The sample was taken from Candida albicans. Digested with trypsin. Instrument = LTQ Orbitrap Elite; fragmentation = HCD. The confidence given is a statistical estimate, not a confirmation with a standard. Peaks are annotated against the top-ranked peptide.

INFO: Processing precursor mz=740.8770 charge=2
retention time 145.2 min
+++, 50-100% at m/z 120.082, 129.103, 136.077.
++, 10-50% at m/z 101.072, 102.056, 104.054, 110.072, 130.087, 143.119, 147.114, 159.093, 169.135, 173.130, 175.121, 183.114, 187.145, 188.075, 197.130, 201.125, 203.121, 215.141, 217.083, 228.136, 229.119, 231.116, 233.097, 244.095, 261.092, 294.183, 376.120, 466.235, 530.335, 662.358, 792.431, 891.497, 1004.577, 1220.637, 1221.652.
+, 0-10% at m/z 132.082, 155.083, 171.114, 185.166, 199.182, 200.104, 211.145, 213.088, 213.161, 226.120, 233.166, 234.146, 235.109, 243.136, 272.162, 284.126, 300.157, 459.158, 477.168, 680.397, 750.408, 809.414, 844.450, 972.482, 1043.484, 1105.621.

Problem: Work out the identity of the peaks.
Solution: 175.121: y1, 530.335: y4, 792.431: y6, 891.497: y7, 1004.577: y8, 1105.621: y9, 261.092: b2, 376.120: b3, 477.168: b4, 459.158: b4-H2O, 233.097: a2, 102.056: imm E, 104.054: imm M, 120.082: imm F

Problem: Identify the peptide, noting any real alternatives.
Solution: MEDTIVFDLIER
Match probability: 0.99

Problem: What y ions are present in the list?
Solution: y1, y4, y6, y7, y8 and y9.

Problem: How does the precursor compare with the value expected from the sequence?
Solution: Calc. m/z 740.8712, error +7.8 ppm.

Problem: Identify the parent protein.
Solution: Chorismate mutase (ARO7, Q59TS4), residues 22 to 33.